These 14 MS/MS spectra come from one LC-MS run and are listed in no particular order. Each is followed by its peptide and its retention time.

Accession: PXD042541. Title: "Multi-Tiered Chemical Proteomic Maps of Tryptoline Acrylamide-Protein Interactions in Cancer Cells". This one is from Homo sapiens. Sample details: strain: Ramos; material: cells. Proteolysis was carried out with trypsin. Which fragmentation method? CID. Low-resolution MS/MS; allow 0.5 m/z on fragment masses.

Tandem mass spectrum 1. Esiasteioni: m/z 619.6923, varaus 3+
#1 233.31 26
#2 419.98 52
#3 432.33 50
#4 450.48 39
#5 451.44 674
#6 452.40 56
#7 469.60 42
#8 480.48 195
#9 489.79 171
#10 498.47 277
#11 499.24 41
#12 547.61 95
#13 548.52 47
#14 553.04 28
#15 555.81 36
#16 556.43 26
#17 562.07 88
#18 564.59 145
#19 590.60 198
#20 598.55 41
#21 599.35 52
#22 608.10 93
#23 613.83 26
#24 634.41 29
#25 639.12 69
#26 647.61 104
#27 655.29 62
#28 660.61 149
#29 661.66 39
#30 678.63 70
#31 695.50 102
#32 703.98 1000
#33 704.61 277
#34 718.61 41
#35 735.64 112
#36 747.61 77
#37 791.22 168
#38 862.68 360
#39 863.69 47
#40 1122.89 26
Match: [TMTpro]-ELISDPYGNLK[TMTpro], 99%
Peak assignments: y1 at 451.44, y1 isotope at 452.40, b6++ at 480.48, y6++ at 498.47, b7-H2O++ at 553.04, b7++ at 562.07, y2 at 564.59, b8++ or y8-H2O++ at 590.60, y8++ at 599.35, precursor-H2O+++ at 613.83, b9++ at 647.61, b3 at 660.61, y3 at 678.63, b10++ at 703.98, y4-NH3 at 718.61, y4 at 735.64, b4 at 747.61, b5 at 862.68, b5 isotope at 863.69, b7 at 1122.89
RT (min): 79.4

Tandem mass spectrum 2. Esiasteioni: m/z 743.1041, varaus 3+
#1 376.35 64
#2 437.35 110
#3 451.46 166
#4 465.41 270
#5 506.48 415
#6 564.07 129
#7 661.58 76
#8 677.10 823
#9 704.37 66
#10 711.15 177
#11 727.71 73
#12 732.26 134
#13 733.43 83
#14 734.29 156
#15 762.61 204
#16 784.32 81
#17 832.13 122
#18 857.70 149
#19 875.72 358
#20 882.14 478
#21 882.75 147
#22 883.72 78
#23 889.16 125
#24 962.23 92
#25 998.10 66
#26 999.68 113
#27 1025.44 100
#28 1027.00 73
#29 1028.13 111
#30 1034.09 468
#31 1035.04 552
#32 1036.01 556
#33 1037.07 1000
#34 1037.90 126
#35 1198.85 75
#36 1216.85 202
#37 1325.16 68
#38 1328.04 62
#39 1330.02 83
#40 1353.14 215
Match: [TMTpro]-C[Carbamidomethyl]PVTIPEDQK[TMTpro]K[TMTpro], 99%
Peak assignments: a1 at 437.35, y1 at 451.46, b1 at 465.41, y3++ at 506.48, y4++ at 564.07, b3 at 661.58, y6++ at 677.10, b4 at 762.61, y8++ at 784.32, b5-H2O at 857.70, b5 at 875.72, y10++ at 882.14, b10++ at 889.16, b8-H2O at 1198.85, b8 at 1216.85
RT (min): 35.4

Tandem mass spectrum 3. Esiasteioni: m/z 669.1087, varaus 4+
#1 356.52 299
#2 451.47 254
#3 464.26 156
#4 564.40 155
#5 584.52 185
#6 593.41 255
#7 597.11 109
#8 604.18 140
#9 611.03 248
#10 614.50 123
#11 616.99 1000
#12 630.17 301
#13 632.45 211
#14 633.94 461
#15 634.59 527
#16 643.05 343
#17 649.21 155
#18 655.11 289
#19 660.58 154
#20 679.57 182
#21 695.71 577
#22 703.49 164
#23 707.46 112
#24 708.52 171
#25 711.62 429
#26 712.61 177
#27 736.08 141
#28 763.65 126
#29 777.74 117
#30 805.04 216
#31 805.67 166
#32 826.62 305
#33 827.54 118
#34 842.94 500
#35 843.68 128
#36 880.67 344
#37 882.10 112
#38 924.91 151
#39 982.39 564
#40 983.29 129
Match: [TMTpro]-FQEEMDTVMK[TMTpro]DPYK[TMTpro], 99%
Peak assignments: y3++ at 356.52, y1 at 451.47, b7-H2O++ at 584.52, b7++ at 593.41, y2 at 614.50, y5++ at 630.17, b8-H2O++ at 633.94, b8++ at 643.05, y6++ at 695.71, b9++ at 708.52, y3 at 711.62, y3 isotope at 712.61, y4 at 826.62, y4 isotope at 827.54, b10++ at 924.91, b11++ at 982.39
RT (min): 85.0

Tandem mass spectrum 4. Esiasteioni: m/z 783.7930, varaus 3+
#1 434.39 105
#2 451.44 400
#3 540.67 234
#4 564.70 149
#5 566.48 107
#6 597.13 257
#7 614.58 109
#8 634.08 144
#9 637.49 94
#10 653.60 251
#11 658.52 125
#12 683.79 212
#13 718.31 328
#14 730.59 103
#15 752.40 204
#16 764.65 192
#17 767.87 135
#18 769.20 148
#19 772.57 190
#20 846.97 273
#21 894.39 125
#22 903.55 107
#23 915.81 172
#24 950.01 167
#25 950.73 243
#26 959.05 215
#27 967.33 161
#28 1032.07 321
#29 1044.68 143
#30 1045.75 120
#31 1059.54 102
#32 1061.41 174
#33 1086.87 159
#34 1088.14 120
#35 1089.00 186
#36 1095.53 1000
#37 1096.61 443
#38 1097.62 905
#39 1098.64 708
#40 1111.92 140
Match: [TMTpro]-EK[TMTpro]VNLLEQELQELR, 99%
Peak assignments: b1 at 434.39, b4++ at 540.67, b5++ at 597.13, b6++ at 653.60, y5 at 658.52, b7++ at 718.31, b9++ at 846.97, b11++ at 967.33, b12++ at 1032.07, y8 at 1044.68, y8 isotope at 1045.75, b13++ at 1088.14
RT (min): 109.7

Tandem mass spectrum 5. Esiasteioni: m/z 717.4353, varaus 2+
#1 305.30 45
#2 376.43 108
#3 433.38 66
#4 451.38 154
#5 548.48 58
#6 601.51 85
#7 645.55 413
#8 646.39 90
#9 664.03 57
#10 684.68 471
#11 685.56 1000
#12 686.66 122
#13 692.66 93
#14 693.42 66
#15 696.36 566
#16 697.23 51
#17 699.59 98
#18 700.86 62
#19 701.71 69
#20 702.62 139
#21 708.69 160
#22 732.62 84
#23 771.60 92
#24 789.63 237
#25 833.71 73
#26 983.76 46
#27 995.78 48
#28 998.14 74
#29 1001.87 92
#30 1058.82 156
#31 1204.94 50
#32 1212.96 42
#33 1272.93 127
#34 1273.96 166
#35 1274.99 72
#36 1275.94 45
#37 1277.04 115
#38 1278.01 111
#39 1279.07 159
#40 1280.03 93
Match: [TMTpro]-AGPATSPPK[TMTpro], 99%
Peak assignments: b1 at 376.43, b2 at 433.38, y1 at 451.38, y2 at 548.48, b4 at 601.51, y3 at 645.55, y3 isotope at 646.39, b5-H2O at 684.68, b5 at 702.62, precursor-H2O++ at 708.69, y4 at 732.62, b6-H2O at 771.60, b6 at 789.63, y5 at 833.71, y7 at 1001.87, y8 at 1058.82
RT (min): 19.2

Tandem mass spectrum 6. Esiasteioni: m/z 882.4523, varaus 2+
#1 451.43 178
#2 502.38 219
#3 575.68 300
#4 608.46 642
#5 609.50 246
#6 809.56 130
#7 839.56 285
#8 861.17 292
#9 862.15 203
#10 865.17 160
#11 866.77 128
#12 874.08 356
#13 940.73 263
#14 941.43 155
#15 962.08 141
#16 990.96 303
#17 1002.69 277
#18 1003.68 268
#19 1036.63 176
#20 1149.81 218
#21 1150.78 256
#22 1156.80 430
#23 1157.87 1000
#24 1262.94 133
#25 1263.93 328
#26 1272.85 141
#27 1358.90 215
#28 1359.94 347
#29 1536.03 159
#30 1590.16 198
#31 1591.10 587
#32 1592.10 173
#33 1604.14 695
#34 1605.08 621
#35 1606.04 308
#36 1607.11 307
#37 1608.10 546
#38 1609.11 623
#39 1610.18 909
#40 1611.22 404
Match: [TMTpro]-TSDC[Carbamidomethyl]AYFILVDR, 99%
Peak assignments: y4 at 502.38, b3 at 608.46, b3 isotope at 609.50, b5 at 839.56, b6 at 1002.69, b7 at 1149.81, y9 at 1156.80, b8 at 1262.94, y11 at 1358.90, b11 at 1590.16
RT (min): 89.0

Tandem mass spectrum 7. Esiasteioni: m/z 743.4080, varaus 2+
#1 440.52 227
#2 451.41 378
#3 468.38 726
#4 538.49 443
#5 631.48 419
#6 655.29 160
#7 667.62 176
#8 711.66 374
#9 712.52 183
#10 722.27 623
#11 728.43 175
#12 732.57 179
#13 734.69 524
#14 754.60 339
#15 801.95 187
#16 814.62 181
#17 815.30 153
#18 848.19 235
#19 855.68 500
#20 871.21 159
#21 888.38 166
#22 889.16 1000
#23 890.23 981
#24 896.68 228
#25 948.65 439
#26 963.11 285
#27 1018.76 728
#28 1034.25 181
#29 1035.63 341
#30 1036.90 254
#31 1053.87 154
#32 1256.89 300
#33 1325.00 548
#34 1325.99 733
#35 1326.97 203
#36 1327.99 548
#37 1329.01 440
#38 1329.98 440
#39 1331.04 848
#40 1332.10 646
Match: [TMTpro]-YYTSESK[TMTpro], 99%
Peak assignments: a1 at 440.52, y1 at 451.41, b1 at 468.38, y2 at 538.49, b2 at 631.48, y3 at 667.62, b3 at 732.57, precursor-H2O++ at 734.69, y4 at 754.60, y5 at 855.68, b5 at 948.65, y6 at 1018.76, b6 at 1035.63
RT (min): 23.0

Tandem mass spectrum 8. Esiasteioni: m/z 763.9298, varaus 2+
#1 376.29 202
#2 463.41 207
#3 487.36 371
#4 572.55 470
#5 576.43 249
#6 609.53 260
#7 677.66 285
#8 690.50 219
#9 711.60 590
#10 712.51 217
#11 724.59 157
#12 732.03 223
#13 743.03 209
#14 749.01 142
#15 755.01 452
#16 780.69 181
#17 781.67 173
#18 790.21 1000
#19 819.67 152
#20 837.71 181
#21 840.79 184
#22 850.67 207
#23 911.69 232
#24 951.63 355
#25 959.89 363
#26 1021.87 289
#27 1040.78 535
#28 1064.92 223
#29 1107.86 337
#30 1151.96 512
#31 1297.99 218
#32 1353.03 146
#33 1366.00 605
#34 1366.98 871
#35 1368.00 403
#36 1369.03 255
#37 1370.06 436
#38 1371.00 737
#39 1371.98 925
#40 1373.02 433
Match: [TMTpro]-ASLTYAEAQLR, 99%
Peak assignments: b1 at 376.29, b2 at 463.41, y4 at 487.36, b3 at 576.43, b4 at 677.66, precursor-H2O++ at 755.01, b5 at 840.79, y7 at 850.67, b6 at 911.69, y8 at 951.63, b7 at 1040.78, y9 at 1064.92, y10 at 1151.96, b10 at 1353.03
RT (min): 49.2

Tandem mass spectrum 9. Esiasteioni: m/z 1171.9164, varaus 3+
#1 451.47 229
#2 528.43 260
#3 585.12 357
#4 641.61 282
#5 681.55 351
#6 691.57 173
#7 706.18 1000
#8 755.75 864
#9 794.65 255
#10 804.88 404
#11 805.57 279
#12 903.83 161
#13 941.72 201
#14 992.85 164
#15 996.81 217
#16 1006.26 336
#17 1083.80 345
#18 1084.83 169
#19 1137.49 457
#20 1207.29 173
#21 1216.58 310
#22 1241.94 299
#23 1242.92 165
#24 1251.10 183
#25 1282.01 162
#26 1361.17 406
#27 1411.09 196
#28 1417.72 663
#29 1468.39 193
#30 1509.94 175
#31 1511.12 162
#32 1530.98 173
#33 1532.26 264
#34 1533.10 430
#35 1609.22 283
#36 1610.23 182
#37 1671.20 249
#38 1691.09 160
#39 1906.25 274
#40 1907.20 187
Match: [TMTpro]-EQELHNLLEVVSQC[Carbamidomethyl]C[Carbamidomethyl]EASSSDITEK[TMTpro], 99%
Peak assignments: y1 at 451.47, b6++ at 528.43, b7++ at 585.12, b8++ at 641.61, y3 at 681.55, b3 at 691.57, b9++ at 706.18, b10++ at 755.75, y4 at 794.65, b13-H2O++ at 903.83, b5 at 941.72, b14++ at 992.85, y6 at 996.81, y7 at 1083.80, y7 isotope at 1084.83, b16++ at 1137.49, b18-H2O++ at 1207.29, y9 at 1241.94, y9 isotope at 1242.92, b8 at 1282.01, b9 at 1411.09, b10 at 1509.94, b10 isotope at 1511.12, y11 at 1530.98, b11 at 1609.22, b11 isotope at 1610.23, y12 at 1691.09, y14 at 1906.25, y14 isotope at 1907.20
RT (min): 119.4

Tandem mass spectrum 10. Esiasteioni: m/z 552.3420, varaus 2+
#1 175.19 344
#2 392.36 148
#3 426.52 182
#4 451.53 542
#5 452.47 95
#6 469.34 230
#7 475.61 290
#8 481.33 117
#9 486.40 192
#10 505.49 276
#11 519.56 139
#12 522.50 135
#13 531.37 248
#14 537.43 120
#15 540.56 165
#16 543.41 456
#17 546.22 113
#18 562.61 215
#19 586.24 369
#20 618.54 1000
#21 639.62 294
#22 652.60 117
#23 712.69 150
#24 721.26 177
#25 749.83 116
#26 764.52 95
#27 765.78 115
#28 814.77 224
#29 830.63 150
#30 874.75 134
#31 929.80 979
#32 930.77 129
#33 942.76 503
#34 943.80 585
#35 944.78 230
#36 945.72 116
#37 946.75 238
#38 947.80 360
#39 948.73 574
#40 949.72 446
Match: [TMTpro]-SLLPVDR, 90%
Peak assignments: y1 at 175.19, b1 at 392.36, y4-NH3 at 469.34, y4 at 486.40, b2 at 505.49, precursor-H2O++ at 543.41, b3 at 618.54, y6 at 712.69, b5 at 814.77, b6 at 929.80, b6 isotope at 930.77
RT (min): 41.6

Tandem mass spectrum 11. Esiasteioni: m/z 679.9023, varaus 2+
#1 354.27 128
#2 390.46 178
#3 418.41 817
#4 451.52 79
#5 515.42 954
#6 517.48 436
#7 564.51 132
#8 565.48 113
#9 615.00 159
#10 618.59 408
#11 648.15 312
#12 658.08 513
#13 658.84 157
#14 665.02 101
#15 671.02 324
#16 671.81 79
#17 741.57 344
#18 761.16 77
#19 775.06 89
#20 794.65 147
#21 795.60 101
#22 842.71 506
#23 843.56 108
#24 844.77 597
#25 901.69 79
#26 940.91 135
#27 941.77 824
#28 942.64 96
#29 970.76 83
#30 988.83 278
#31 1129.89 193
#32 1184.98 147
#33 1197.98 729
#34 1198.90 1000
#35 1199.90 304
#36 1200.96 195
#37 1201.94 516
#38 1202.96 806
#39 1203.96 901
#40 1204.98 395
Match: [TMTpro]-LVTPEGSPVR, 99%
Peak assignments: y3-NH3 at 354.27, a1 at 390.46, b1 at 418.41, y5 at 515.42, b2 at 517.48, b3 at 618.59, precursor-H2O++ at 671.02, y7 at 741.57, y8 at 842.71, y8 isotope at 843.56, b5 at 844.77, b6 at 901.69, y9 at 941.77, y9 isotope at 942.64, b7-H2O at 970.76, b7 at 988.83, b9 at 1184.98
RT (min): 35.6

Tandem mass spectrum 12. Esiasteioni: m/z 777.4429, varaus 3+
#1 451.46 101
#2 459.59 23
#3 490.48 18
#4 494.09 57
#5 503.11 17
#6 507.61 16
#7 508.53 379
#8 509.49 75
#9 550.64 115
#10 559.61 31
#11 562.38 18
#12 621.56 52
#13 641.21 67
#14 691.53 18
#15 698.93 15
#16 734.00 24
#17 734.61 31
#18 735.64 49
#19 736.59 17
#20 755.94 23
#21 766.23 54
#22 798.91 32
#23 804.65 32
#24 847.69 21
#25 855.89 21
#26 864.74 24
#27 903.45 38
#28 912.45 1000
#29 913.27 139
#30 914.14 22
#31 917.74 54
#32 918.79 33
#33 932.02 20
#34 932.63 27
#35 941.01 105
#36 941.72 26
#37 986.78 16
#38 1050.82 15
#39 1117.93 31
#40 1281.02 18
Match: [TMTpro]-SGIEILSLYDAENLGK[TMTpro], 99%
Peak assignments: y1 at 451.46, y2 at 508.53, y2 isotope at 509.49, b8-H2O++ at 550.64, b8++ at 559.61, y3 at 621.56, b9++ at 641.21, b4 at 691.53, b11++ at 734.00, y4 at 735.64, y4 isotope at 736.59, b5 at 804.65, y5-NH3 at 847.69, y5 at 864.74, b14++ at 912.45, y14++ at 941.72, b8 at 1117.93
RT (min): 132.7

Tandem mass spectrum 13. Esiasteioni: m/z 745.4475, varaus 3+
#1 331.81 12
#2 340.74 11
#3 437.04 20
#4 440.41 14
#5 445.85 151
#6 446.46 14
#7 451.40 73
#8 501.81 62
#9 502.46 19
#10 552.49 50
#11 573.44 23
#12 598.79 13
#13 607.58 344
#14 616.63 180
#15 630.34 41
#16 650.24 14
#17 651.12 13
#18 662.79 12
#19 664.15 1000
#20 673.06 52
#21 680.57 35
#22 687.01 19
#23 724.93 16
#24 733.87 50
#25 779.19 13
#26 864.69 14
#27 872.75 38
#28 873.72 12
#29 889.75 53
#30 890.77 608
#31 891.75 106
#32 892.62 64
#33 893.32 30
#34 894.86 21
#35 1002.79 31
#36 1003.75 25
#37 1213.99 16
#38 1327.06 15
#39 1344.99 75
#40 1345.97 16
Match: [TMTpro]-ADVIADIQTIPIQTK[TMTpro], 99%
Peak assignments: y1 at 451.40, b7++ at 501.81, y2 at 552.49, b9-H2O++ at 607.58, b9++ at 616.63, b10-H2O++ at 664.15, b10++ at 673.06, y3 at 680.57, b6 at 889.75, y5 at 890.77, y5 isotope at 891.75, b7 at 1002.79, b10 at 1344.99
RT (min): 116.0

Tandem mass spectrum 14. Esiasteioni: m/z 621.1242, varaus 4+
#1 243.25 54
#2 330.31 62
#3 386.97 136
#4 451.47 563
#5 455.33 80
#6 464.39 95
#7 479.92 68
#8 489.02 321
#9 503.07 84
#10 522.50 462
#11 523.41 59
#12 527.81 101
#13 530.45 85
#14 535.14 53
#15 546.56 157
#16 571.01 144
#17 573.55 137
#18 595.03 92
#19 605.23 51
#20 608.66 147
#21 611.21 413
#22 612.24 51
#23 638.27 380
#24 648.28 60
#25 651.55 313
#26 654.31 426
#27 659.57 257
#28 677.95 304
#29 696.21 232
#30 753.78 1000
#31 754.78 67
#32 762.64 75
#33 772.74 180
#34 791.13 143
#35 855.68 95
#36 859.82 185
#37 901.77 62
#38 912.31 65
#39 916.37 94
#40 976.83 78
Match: [TMTpro]-QLILEGK[TMTpro]DPDLEAK[TMTpro], 99%
Peak assignments: b3++ at 330.31, b4++ at 386.97, y1 at 451.47, y6++ at 489.02, y2 at 522.50, y2 isotope at 523.41, y9+++ at 527.81, y7++ or b2 at 546.56, y10+++ at 571.01, y11+++ at 608.66, y3 at 651.55, b3 at 659.57, b7++ at 696.21, b8++ at 753.78, y8++ at 762.64, b4 at 772.74, y9++ at 791.13, y10++ at 855.68, b10++ at 859.82, b5 at 901.77, y11++ at 912.31, b11++ at 916.37, y6 at 976.83
RT (min): 75.3